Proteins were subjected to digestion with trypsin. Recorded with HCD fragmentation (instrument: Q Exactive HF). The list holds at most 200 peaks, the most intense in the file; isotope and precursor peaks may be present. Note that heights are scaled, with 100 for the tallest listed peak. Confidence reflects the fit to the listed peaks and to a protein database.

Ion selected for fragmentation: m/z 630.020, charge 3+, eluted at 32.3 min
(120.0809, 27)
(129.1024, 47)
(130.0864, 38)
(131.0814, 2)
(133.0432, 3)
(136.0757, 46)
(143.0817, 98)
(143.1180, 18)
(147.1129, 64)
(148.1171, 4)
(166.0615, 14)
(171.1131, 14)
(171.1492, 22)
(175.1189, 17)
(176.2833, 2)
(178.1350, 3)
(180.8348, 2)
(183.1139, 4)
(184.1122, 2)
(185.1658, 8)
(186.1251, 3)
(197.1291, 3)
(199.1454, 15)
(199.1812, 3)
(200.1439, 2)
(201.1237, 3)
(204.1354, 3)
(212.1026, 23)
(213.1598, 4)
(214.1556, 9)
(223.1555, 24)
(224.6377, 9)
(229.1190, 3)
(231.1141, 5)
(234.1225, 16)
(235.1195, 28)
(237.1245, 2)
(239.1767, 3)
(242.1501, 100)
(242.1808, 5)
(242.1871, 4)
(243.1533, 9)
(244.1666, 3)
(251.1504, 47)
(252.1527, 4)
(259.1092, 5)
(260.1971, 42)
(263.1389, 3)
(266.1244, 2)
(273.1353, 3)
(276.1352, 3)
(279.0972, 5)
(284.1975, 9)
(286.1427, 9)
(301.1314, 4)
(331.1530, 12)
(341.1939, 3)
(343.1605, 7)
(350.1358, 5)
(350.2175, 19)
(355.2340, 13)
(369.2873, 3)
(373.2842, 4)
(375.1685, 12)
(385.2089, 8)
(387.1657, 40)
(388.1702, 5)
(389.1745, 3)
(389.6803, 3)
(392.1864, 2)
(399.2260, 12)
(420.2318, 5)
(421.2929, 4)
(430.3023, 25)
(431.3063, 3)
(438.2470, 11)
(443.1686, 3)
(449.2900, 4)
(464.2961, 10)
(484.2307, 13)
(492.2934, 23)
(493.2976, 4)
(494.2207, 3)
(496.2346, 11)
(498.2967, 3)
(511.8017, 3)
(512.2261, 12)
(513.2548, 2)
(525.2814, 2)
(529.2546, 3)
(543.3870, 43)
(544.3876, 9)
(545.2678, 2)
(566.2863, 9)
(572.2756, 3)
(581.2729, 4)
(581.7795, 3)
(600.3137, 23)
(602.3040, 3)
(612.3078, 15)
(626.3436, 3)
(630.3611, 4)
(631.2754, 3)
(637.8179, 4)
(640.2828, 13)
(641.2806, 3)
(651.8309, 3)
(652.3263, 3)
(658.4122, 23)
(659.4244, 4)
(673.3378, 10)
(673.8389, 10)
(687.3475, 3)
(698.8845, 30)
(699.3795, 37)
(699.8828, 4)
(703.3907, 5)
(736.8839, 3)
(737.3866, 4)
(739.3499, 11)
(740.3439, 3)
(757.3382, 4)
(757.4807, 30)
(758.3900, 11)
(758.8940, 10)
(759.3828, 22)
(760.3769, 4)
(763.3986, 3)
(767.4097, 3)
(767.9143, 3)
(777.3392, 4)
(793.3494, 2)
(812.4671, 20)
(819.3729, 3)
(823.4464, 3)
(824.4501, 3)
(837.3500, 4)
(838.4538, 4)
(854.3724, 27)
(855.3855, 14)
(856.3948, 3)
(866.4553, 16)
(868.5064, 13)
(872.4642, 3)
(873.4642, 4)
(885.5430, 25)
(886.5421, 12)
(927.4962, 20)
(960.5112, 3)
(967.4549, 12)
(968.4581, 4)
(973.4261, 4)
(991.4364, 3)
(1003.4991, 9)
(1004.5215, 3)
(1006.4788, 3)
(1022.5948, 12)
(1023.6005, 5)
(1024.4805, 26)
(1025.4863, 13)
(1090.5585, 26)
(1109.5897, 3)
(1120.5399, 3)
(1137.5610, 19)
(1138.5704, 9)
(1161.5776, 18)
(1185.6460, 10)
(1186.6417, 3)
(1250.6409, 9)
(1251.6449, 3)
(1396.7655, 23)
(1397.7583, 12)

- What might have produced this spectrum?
  (+43.01)-VVLHPNYHQVDIGLIK
Match probability: 0.90

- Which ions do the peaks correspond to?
  129.1024: y1-18 | 130.0864: y1-17 | 136.0757: imm. Y | 143.0817: b1 | 143.1180: int IG-28 | 147.1129: y1 | 148.1171: y1 iso1 | 171.1131: int IG | 185.1658: int VL-28 | 201.1237: int DI-28 | 212.1026: int PN | 213.1598: int VL | 214.1556: a2 | 223.1555: int LH-28 | 229.1190: int DI | 235.1195: int HP | 242.1501: b2 | 242.1871: y2-18 | 243.1533: b2 iso1 | 251.1504: int LH | 252.1527: int LH iso1 | 260.1971: y2 | 266.1244: int HQ | 273.1353: int YH-28 | 284.1975: int IGL | 286.1427: int DIG | 301.1314: int YH | 343.1605: int QVD | 350.2175: int VLH | 355.2340: b3 | 373.2842: y3 | 375.1685: int PNY | 385.2089: int VDIG | 399.2260: int DIGL | 430.3023: y4 | 431.3063: y4 iso1 | 464.2961: a4 | 492.2934: b4 | 493.2976: b4 iso1 | 511.8017: y9(2+) | 512.2261: int HPNY | 543.3870: y5 | 544.3876: y5 iso1 | 566.2863: b9(2+) | 640.2828: int PNYHQ | 641.2806: int PNYHQ iso1 | 658.4122: y6 | 673.3378: b11(2+) | 673.8389: b11(2+) iso1 | 698.8845: y12(2+) | 703.3907: b6 | 739.3499: int PNYHQV | 757.4807: y7 | 758.3900: b13(2+) | 758.8940: b13(2+) iso1 | 767.4097: y13(2+) | 767.9143: y13(2+) iso1 | 838.4538: a7 | 866.4553: b7 | 868.5064: y8-17 | 885.5430: y8 | 886.5421: y8 iso1 | 1022.5948: y9 | 1023.6005: y9 iso1 | 1396.7655: y12 | 1397.7583: y12 iso1

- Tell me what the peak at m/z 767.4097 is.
  Identity of m/z 767.4097: y13(2+) - the last 13 residues (HPNYHQVDIGLIK), charge 2+.

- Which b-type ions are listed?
  b1, b2, b3, b4, b6, b7, b9, b11 and b13.

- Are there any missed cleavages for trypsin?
  Count: 0.